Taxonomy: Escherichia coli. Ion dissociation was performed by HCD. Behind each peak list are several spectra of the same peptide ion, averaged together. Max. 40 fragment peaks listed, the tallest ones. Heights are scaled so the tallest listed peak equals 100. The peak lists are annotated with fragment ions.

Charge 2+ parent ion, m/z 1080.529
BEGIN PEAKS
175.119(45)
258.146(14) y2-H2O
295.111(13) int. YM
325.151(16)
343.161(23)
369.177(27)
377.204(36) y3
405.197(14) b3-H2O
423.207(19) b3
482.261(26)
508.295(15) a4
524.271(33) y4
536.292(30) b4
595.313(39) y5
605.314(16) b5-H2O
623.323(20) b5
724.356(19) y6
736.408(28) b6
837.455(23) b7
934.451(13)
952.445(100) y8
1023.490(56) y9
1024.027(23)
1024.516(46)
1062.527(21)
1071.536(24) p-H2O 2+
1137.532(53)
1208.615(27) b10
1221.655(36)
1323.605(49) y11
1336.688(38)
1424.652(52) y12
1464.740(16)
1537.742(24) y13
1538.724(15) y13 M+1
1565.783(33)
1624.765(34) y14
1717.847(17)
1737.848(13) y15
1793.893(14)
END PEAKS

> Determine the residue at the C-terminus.
The residue is lysine (K).

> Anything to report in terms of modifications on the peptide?
Negative.

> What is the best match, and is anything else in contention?
1. KYMLSLTWNAPMEAFTEK (high)

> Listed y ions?
y3, y4, y5, y6, y8, y9, y11, y12, y13, y14 and y15.

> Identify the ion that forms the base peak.
m/z 952.445 corresponds to y8, i.e. the last 8 residues (PMEAFTEK), charge 1+.

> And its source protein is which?
NADPH:quinone oxidoreductase MdaB (mdaB, P0AEY5), residues 118 to 135.

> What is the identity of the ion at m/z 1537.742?
m/z 1537.742 is assigned as y13, that is, the last 13 residues (LTWNAPMEAFTEK), charge 1+.